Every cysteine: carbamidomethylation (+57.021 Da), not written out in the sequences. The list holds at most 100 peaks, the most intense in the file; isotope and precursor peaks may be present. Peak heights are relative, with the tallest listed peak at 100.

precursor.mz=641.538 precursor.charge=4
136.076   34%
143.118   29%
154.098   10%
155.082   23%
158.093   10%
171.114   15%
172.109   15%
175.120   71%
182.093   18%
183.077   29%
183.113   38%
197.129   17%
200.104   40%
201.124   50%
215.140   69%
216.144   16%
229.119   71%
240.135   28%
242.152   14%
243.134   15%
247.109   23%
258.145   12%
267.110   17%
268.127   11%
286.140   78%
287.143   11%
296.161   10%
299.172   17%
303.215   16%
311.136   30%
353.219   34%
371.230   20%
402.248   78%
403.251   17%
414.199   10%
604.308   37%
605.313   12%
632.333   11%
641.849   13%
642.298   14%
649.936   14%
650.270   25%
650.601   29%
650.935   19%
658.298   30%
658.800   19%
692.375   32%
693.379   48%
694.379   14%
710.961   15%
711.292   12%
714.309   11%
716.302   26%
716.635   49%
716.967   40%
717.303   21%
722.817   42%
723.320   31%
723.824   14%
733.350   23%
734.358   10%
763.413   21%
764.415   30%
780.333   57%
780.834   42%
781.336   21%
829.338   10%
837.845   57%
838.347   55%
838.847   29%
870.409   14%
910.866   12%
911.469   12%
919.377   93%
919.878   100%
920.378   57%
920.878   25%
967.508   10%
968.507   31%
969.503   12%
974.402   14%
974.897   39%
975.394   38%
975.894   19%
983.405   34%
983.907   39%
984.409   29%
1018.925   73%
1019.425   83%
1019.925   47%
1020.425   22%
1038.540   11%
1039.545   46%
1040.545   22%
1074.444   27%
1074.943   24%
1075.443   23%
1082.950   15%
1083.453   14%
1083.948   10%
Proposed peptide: LDGLQAQYDDECREHESDVQR
P(correct): 0.99
Matched intensity: 67%; Backbone bonds with an ion: 15 of 20; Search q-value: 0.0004; Protein: Uncharacterized protein (MGAL_10B077567, A0A8B6HIW0); Protein positions: 367-387; Neutral mass: 2562.123 Da
Peak assignments:
y1 175.120
y3 402.248
y5 604.308
y6 733.350
y7 870.409
y10(2+) 658.298
y11(2+) 722.817
y12(2+) 780.333
y13(2+) 837.845
y14(2+) 919.377
y15(2+) 983.405
y16(2+) 1018.925
y17(2+) 1082.950
b2 229.119
b3 286.140
y1-NH3 158.093
y11-NH3(2+) 714.309
y13-NH3(2+) 829.338
y14-NH3(2+) 910.866
y15-H2O(2+) 974.402
y15-NH3(2+) 974.897
y17-NH3(2+) 1074.444
b3-H2O 268.127
a2 201.124
a3 258.145
int GL-CO 143.118
int GL 171.114
int QA-CO 172.109
int QA 200.104
int LQ 242.152
int EH 267.110
int GLQ 299.172
int DGLQ 414.199
imm. Y 136.076
b3 13C 287.143
y3 13C 403.251
y5 13C 605.313
y10(2+) 13C 658.800
y11(2+) 13C 723.320
y11(2+) 13C2 723.824
y6 13C 734.358
y12(2+) 13C 780.834
y12(2+) 13C2 781.336
y13(2+) 13C 838.347
y13(2+) 13C2 838.847
y14(2+) 13C 919.878
y14(2+) 13C2 920.378
y14(2+) 13C3 920.878
y15-NH3(2+) 13C 975.394
y15-NH3(2+) 13C2 975.894
y15(2+) 13C 983.907
y15(2+) 13C2 984.409
y16(2+) 13C 1019.425
y16(2+) 13C2 1019.925
y16(2+) 13C3 1020.425
y17-NH3(2+) 13C 1074.943
y17-NH3(2+) 13C2 1075.443
y17(2+) 13C 1083.453
y17(2+) 13C2 1083.948

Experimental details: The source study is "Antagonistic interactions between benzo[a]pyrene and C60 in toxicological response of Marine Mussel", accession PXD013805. In terms of species, the sample is from Mytilus galloprovincialis. Marine mussels were exposed for 3 days to benzo[a]pyrene, fullerene (nC60) or mixtures of benzo[a]pyrene with 1 mg/L nC60, against a DMSO vehicle control, to study the interaction of the two contaminants. Label-free shotgun proteomics of digestive gland tissue (3 pooled mussels per replicate) was used alongside DNA damage biomarkers and chemical uptake measurements. Digest: trypsin. MS/MS acquired on LTQ Orbitrap Velos.